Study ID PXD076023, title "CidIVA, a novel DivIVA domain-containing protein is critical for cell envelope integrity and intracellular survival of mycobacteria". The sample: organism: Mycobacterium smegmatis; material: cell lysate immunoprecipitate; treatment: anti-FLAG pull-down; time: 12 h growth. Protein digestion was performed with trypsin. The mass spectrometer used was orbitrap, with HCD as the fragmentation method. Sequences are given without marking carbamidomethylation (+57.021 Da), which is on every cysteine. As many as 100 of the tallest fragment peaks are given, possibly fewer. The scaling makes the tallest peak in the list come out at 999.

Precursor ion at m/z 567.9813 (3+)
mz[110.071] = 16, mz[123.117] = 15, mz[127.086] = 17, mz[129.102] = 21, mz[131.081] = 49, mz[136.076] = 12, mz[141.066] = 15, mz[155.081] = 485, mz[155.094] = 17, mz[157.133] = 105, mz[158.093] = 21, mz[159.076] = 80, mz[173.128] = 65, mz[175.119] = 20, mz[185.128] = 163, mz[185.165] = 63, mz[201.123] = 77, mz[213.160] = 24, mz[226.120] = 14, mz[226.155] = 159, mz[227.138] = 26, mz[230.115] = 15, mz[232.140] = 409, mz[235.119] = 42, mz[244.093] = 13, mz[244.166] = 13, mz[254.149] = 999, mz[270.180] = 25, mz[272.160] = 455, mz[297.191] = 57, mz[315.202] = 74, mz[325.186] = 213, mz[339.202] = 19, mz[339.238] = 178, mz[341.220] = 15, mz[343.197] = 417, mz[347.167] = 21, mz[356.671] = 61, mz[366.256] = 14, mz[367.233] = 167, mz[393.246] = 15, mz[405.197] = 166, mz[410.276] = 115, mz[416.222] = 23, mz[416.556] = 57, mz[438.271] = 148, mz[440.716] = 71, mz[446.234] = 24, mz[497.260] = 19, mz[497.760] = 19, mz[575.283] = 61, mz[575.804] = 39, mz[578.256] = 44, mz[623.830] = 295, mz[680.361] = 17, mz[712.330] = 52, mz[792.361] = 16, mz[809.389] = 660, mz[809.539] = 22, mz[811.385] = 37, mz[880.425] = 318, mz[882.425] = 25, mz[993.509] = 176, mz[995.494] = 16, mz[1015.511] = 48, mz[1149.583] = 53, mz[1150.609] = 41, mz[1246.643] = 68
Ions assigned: 110.071 = H immonium; 127.086 = int. PG-CO; 131.081 = a2; 141.066 = b2-H2O; 155.081 = int. PG; 157.133 = int. IA-CO; 158.093 = y1-NH3; 159.076 = b2; 173.128 = int. SI-CO; 175.119 = y1; 185.128 = int. IA; 185.165 = int. VI-CO; 201.123 = int. SI; 213.160 = int. VI; 232.140 = y2; 235.119 = int. PH; 244.166 = a3; 254.149 = b3-H2O; 270.180 = int. GVI; 272.160 = b3; 315.202 = a4; 325.186 = b4-H2O; 339.202 = int. AIPG; 341.220 = int. GVIA; 343.197 = b4; 347.167 = y3; 356.671 = y6^2; 367.233 = int. IPGV; 405.197 = y7^2; 438.271 = b5-H2O; 440.716 = y8^2; 446.234 = y4; 497.260 = y9^2; 497.760 = y9^2 13C; 575.283 = y5; 578.256 = int. PHEVD; 623.830 = y12^2; 712.330 = y6; 792.361 = y7-NH3; 809.389 = y7; 880.425 = y8; 993.509 = y9; 1246.643 = y12
Shortlist:
1) ASIAIPGVIAPHEVDGR	firm
Mods: none | Calculated mass: 1700.9210 Da | Mass error: +0.6 ppm | Share of listed intensity explained: 86% | Cleavages seen: 13 of 16 | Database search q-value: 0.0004 | Measured neutral mass: 1700.922 Da